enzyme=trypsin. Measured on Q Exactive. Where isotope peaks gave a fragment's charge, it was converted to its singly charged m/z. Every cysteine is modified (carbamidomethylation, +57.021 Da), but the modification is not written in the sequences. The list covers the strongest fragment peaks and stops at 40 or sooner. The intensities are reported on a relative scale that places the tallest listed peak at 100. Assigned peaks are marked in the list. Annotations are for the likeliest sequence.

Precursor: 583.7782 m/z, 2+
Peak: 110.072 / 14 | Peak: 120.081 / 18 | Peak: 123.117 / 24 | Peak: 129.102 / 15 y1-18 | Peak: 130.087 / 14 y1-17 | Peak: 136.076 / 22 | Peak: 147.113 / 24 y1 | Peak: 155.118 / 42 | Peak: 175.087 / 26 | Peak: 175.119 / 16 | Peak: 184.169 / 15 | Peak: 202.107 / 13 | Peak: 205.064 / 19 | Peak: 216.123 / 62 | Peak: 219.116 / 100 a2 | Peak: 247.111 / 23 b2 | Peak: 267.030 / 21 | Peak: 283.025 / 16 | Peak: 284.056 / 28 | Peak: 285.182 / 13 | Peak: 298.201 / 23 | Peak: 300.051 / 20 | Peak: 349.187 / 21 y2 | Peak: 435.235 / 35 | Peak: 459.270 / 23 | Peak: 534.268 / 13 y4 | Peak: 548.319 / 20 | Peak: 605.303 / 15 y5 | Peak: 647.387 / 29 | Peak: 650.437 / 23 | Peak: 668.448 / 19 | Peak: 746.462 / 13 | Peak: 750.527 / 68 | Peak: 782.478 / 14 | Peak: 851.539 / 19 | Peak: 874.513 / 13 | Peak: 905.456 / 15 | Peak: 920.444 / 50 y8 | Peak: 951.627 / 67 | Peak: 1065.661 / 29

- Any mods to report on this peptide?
  Yes, it has oxidation on M1 and oxidation on W9.

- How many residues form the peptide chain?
  The peptide is 10 residues long.

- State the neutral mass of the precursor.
  1165.542 Da, obtained as 2 × (m/z − 1.00728).

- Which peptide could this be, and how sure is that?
  M[Oxidation]VSDIANAW[Oxidation]K - 90%

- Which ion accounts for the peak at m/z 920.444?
  m/z 920.444 is assigned as y8, that is, the last 8 residues (SDIANAWK), charge 1+.

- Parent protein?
  Actinin alpha 3b (actn3b, Q8AX99), residues 371 to 380.

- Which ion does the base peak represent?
  Peak m/z 219.116 -> a2: the first 2 residues (MV), charge 1+, minus CO.